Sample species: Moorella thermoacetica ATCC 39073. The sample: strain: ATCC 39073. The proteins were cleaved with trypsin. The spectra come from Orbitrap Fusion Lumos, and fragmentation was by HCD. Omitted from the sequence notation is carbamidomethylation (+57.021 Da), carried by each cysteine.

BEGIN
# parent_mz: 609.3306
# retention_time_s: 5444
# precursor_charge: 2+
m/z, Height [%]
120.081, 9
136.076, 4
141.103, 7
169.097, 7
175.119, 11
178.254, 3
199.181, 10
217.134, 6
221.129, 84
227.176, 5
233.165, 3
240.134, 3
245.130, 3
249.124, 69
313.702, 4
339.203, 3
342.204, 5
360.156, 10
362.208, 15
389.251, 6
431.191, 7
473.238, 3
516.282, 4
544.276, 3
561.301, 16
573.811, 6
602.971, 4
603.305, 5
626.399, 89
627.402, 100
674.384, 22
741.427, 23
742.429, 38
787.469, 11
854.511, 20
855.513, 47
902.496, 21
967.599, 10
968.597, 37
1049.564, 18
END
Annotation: {"y1": 175.119, "y3": 389.251, "y5": 561.301, "y6": 674.384, "y7": 787.469, "y8": 902.496, "y9": 1049.564, "y10²⁺": 573.811, "b2": 169.097, "b4": 431.191, "b5": 544.276, "y9-H2O²⁺": 516.282, "a2": 141.103, "imm. F": 120.081}
Proposed peptides:
* APFDIIGDTLR	99%
Calculated mass: 1216.6452 Da; Error: +1.2 ppm; Share of listed intensity explained: 20%; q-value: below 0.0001; Neutral mass: 1216.647 Da; Order not shown by the fragments: G7-D8, T9-L10